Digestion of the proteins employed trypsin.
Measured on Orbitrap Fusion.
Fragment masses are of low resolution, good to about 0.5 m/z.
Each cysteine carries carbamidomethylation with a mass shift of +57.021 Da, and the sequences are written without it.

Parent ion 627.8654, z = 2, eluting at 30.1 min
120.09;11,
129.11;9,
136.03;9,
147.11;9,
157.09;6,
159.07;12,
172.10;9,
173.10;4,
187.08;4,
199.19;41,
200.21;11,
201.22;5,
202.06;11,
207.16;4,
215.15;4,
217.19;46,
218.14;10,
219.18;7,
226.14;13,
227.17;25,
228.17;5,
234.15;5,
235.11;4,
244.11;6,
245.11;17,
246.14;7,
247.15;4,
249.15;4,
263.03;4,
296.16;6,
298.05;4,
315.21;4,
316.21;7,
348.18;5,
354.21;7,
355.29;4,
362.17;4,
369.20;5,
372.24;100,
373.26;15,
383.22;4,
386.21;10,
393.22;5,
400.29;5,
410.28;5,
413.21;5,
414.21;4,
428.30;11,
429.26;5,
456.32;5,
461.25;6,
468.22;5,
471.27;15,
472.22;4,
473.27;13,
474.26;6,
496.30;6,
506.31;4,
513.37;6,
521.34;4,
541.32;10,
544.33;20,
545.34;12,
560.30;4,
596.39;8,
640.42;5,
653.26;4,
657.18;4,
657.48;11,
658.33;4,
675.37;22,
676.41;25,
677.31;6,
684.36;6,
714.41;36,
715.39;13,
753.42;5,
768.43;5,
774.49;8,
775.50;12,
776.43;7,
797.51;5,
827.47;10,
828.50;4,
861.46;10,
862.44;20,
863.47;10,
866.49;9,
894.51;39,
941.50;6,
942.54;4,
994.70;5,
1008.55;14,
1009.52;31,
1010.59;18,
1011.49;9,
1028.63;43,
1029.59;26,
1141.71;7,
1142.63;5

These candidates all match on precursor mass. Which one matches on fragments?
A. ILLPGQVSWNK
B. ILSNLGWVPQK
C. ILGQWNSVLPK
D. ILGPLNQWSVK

Choose B, ILSNLGWVPQK. Matching the b and y ions to the spectrum gives 5 for A, 13 for B, 8 for C and 6 for D.

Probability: 99%
Labelled peaks: y1 147.11 | y3 372.24 | y4 471.27 | y5 657.48 | y6 714.41 | y7 827.47 | y8 941.50 | y9 1028.63 | y10 1141.71 | b2 227.17 | b4 428.30 | b5 541.32 | y1-H2O 129.11 | y3-H2O 354.21 | y5-NH3 640.42 | b3-H2O 296.16 | b4-H2O 410.28 | b8-NH3 866.49 | a2 199.19 | a4 400.29 | a5 513.37 | immonium W 159.07 | y3 iso1 373.26 | y4 iso1 472.22 | y5 iso1 658.33 | y6 iso1 715.39 | y7 iso1 828.50 | y9 iso1 1029.59 | y10 iso1 1142.63